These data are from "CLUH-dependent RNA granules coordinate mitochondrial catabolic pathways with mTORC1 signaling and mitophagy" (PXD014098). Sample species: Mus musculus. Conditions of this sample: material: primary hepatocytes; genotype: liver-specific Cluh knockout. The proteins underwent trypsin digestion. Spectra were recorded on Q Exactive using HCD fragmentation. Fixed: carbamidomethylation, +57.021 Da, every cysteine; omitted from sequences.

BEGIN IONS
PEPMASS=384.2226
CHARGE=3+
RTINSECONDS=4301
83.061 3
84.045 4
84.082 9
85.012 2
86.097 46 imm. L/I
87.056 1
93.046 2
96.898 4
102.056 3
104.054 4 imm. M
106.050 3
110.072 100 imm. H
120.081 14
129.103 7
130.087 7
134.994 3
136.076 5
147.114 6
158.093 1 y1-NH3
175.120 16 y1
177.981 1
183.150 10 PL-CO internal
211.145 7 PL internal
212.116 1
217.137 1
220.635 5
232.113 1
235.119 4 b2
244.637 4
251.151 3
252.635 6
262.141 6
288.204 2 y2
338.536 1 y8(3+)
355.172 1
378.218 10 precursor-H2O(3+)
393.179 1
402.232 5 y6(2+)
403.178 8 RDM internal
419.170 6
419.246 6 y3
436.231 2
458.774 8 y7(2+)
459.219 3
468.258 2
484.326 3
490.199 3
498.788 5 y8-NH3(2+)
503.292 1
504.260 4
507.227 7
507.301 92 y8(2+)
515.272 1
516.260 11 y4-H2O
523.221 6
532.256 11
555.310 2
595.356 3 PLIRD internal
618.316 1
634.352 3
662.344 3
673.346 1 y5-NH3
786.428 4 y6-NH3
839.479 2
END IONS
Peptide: HPLIRDMLR [0.99]
Modified residues: none | Elemental formula: C50H87N17O12S | Theoretical neutral mass: 1149.6441 Da | Precursor mass error: +1.6 ppm | Matched intensity: 68% | Bonds covered: 6 of 8 | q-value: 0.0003 | Source protein: Endoplasmin (Hsp90b1, P08113) | Residues: 691-699 | Protein's organism: Mus musculus